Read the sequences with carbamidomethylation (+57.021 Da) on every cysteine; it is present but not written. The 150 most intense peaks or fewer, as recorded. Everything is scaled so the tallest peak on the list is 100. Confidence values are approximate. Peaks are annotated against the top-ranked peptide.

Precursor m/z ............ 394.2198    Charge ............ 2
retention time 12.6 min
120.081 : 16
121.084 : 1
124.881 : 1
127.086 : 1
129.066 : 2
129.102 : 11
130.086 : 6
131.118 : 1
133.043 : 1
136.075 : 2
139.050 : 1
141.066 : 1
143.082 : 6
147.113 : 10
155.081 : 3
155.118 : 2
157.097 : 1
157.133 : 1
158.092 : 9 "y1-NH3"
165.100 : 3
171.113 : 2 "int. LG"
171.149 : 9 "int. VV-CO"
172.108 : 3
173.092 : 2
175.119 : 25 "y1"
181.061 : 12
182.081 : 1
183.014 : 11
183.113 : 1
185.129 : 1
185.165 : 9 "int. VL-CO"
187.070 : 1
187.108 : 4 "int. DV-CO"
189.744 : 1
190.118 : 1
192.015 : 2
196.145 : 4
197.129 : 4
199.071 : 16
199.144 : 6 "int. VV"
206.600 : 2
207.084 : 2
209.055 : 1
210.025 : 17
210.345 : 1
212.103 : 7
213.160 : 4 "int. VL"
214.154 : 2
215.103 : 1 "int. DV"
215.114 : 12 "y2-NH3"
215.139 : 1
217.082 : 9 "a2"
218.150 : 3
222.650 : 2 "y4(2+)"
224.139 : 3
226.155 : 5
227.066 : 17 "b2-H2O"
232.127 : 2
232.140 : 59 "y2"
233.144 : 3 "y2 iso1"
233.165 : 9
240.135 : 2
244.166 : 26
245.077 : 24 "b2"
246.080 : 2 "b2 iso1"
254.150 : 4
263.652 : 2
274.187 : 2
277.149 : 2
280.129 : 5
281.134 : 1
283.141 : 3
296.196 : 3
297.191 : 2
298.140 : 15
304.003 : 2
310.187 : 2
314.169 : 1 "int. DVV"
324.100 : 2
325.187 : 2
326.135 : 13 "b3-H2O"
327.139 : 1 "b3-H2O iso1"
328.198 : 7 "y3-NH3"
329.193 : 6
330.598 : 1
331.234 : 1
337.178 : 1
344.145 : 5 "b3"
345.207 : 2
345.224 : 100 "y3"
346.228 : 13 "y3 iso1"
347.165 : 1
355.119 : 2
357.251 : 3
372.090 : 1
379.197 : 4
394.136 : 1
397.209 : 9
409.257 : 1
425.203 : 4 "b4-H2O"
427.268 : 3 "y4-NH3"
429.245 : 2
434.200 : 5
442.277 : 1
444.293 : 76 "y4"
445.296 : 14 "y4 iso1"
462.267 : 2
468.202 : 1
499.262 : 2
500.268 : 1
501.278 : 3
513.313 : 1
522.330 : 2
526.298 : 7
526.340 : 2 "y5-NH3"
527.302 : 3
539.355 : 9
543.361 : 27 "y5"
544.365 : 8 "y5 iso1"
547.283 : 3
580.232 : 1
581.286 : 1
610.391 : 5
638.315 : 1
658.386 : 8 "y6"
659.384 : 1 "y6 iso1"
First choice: EDVVLGR
Match confidence: near certain
Modifications: none | Molecular formula: C33H58N10O12 | Theoretical neutral mass: 786.4236 Da | Error: +1.9 ppm | Share of listed intensity explained: 58% | Bonds covered: 6 of 6 | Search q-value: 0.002 | Precursor neutral mass: 786.425 Da | Order not shown by the fragments: none

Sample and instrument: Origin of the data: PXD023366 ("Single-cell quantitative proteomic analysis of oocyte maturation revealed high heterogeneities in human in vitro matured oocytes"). Sampled organism(s): Homo sapiens. Sample conditions: material: oocyte (single cell); time: metaphase II; treatment: in vivo maturation. The peptides result from digestion with trypsin. Instrument: Q Exactive HF, HCD.